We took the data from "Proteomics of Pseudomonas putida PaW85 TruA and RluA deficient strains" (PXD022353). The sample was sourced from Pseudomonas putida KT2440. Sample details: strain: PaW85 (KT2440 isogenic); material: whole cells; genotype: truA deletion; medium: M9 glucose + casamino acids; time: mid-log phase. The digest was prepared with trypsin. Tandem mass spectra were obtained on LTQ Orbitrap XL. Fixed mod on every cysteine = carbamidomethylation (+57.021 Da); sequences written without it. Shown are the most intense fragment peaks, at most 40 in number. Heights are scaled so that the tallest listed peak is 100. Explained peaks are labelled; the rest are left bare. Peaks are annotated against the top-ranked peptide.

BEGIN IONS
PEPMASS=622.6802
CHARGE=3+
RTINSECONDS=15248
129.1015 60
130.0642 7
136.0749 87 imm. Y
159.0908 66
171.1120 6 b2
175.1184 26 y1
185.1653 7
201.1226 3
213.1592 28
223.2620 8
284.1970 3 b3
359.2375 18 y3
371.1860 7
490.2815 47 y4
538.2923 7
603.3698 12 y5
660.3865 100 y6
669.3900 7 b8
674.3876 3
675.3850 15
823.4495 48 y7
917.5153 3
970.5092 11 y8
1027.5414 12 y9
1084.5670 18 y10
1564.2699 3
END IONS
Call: IGIIGSGAIGGFYGLMLAR 99%
Modifications: none | Formula: C86H140N22O22S | Explained intensity: 65% | Protein: 2-dehydropantoate 2-reductase (PP_2325, Q88KG5) | Protein positions: 8-26 | Neutral mass: 1865.019 Da